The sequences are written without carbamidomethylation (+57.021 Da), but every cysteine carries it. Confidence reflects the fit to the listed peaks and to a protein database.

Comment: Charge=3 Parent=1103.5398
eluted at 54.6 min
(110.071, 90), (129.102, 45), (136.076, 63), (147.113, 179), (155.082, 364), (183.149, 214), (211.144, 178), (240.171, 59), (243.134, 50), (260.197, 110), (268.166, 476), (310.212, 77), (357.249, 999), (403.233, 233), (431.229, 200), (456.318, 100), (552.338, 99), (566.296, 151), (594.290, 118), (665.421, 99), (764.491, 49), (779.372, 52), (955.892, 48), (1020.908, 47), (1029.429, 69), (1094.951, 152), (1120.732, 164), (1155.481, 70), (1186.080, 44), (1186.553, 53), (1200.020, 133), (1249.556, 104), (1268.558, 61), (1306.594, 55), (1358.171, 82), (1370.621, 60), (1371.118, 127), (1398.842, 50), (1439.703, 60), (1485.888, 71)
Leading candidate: PGLYYGQCSEICGSNHSFMPIVLELVPLK (confidence 99%)
Modifications: only the fixed ones; Formula: C149H230N36O43S3; Monoisotopic mass: 3307.6080 Da; Error: -3.1 ppm; Cleavages seen: 18 of 28; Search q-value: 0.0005; Order taken from the database: P1-G2, G6-Q7, C8-E10, C12-H16, P20-I21, L23-E24
Identified fragments:
- 110.07: immonium H
- 129.10: y1-H2O
- 136.08: immonium Y
- 147.11: y1
- 155.08: b2
- 183.15: internal PI-CO
- 211.14: internal PI
- 240.17: a3
- 243.13: internal EI
- 260.20: y2
- 268.17: b3
- 310.21: internal PIV
- 357.25: y3
- 403.23: a4
- 431.23: b4
- 456.32: y4
- 552.34: internal PIVLE
- 566.30: a5
- 594.29: b5
- 665.42: internal PIVLEL
- 779.37: b7
- 955.89: b17++
- 1020.91: b18-NH3++
- 1029.43: b18++
- 1094.95: b19++
- 1120.73: y10
- 1155.48: b10
- 1200.02: b21++
- 1249.56: b22++
- 1268.56: b11
- 1358.17: y24++
- 1370.62: b24++
- 1371.12: b24++ isotope
- 1398.84: y12
- 1439.70: y25++
- 1485.89: y13

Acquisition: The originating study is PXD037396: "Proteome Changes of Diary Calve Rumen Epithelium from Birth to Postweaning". Derived from Bos taurus. Conditions of this sample: strain: Holstein; material: rumen epithelium. Proteolytic enzyme: trypsin. Run on Q Exactive HF, fragmented with HCD.